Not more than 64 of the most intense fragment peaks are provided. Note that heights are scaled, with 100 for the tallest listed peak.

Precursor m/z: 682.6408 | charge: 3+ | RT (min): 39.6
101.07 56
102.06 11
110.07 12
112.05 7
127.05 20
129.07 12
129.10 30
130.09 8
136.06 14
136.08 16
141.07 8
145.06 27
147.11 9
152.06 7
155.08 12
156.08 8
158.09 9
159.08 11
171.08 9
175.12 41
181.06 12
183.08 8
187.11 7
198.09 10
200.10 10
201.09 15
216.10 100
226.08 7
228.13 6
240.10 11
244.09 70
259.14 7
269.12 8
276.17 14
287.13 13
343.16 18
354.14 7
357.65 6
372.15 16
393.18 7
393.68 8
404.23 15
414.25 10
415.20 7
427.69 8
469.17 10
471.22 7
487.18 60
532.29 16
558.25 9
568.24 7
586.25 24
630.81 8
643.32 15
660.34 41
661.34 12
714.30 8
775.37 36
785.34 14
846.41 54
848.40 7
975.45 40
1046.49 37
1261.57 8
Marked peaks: 175.12 (y1), 276.17 (y2), 404.23 (y3), 532.29 (y4), 660.34 (y5), 775.37 (y6), 846.41 (y7), 975.45 (y8), 1046.49 (y9), 1261.57 (y11), 244.09 (b2), 372.15 (b3), 487.18 (b4), 586.25 (b5), 714.30 (b6), 785.34 (b7), 158.09 (y1-17), 259.14 (y2-17), 643.32 (y5-17), 415.20 (y7-17^2), 226.08 (b2-18), 354.14 (b3-18), 469.17 (b4-18), 568.24 (b5-18), 145.06 (a1), 216.10 (a2), 141.07 (internal-AS-18), 159.08 (internal-AS), 183.08 (internal-AE-18), 200.10 (internal-AQ), 201.09 (internal-AE), 228.13 (internal-VQ), 269.12 (internal-QAS-18), 287.13 (internal-QAS), 343.16 (internal-QDV), 471.22 (internal-QDVQ), 101.07 (Q immonium), 102.06 (E immonium)
First choice: (+57.02)-DAQDVQASQAEADQQQTR
How sure: 0.45
Next best: D(+57.02)AQDVQASQAEADQQQTR - 0.20
The fragments leave the site open.

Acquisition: Species listed for the study: Escherichia coli and Homo sapiens. Recorded for this sample: strain: HEK-293; material: cells; method: Q Exactive, data-dependent HCD, unlabeled. The protease used was trypsin. Note that fragmentation was by HCD.